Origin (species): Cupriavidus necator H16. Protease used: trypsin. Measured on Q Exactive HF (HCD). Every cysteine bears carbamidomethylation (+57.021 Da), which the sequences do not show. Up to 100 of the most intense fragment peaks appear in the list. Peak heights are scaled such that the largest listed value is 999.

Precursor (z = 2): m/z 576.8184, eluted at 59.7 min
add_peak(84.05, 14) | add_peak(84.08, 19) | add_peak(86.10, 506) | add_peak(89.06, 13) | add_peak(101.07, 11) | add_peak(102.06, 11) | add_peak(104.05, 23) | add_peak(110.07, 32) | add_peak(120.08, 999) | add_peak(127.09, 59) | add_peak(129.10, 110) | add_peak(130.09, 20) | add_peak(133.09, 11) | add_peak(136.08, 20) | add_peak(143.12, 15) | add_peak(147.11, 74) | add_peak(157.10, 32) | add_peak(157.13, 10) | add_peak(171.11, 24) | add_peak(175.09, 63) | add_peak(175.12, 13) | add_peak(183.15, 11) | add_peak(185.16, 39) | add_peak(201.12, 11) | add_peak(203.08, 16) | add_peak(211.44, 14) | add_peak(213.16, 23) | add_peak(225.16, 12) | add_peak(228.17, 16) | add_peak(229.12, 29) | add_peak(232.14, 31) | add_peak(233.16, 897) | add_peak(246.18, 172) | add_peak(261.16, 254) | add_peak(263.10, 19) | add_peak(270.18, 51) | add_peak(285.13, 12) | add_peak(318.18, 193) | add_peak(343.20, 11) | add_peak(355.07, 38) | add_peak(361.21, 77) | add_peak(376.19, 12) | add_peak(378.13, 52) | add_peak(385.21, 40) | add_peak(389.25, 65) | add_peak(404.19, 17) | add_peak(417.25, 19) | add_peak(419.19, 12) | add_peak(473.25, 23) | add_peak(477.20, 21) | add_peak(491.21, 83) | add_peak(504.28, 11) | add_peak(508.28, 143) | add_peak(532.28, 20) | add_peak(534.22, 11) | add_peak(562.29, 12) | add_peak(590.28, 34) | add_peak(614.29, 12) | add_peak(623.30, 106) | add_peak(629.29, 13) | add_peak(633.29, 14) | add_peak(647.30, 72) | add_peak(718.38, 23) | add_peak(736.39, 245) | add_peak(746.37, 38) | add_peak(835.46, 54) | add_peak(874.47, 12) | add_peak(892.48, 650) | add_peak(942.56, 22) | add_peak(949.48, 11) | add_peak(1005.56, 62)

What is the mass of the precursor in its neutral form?
Mass (neutral) 1151.622 Da, computed as (m/z − 1.00728) × 2.

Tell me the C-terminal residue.
Lysine, symbol K.

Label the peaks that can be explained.
147.11  y1
246.18  y2
361.21  y3
508.28  y4
623.30  y5
736.39  y6
835.46  y7
892.48  y8
1005.56  y9
261.16  b2
318.18  b3
417.25  b4
129.10  y1-H2O
130.09  y1-NH3
228.17  y2-H2O
343.20  y3-H2O
718.38  y6-H2O
874.47  y8-H2O
233.16  a2
389.25  a4
143.12  int LG-CO
157.10  int GV
171.11  int LG
185.16  int VL-CO
201.12  int LD-CO
213.16  int VL
229.12  int LD
263.10  int DF
270.18  int LGV
376.19  int LDF
378.13  int DFD
385.21  int GVLD
477.20  int DFDV
491.21  int LDFD
84.08  imm K-NH3
86.10  imm L/I
120.08  imm F

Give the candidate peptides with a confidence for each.
FLGVLDFDVK (0.99)